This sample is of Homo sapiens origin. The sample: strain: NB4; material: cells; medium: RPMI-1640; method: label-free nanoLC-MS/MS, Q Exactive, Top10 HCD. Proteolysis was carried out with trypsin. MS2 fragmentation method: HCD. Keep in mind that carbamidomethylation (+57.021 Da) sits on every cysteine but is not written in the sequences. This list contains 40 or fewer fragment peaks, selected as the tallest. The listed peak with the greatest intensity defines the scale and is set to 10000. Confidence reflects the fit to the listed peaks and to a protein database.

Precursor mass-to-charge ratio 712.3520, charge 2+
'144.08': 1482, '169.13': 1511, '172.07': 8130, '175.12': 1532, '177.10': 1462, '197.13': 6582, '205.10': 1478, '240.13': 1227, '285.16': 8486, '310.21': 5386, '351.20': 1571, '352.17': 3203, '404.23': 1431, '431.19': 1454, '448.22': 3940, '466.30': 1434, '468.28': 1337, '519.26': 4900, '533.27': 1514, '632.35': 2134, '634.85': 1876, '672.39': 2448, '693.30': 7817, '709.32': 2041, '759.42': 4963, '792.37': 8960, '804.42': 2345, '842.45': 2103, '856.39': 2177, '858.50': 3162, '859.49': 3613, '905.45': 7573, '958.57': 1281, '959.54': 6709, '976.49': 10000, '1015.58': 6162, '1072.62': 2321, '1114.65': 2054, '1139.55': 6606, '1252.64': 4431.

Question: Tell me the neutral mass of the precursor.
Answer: 1422.689 Da, found by subtracting 1.00728 from the m/z and multiplying the difference by 2.

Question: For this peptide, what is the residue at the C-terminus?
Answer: R (arginine).

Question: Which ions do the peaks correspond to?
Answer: {"175.12": "y1 +R", "404.23": "y3 +TQ", "533.27": "y4 +E", "693.30": "y5 +C", "792.37": "y6 +V", "905.45": "y7 +L", "976.49": "y8 +A", "1139.55": "y9 +Y", "1252.64": "y10 +L", "172.07": "b1 +(carb)-Q", "285.16": "b2 +L", "448.22": "b3 +Y", "519.26": "b4 +A", "431.19": "b3-NH3", "144.08": "a1"}

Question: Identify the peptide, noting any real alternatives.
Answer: (carb)-QLYALVCETQR
Confidence: secure

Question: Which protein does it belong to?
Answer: 28S rRNA (cytosine-C(5))-methyltransferase (NSUN5, Q96P11), residues 35 to 45.

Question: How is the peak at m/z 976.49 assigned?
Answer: The m/z 976.49 peak is y8, meaning the last 8 residues (ALVCETQR), charge 1+.

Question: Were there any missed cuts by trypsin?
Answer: Zero missed sites.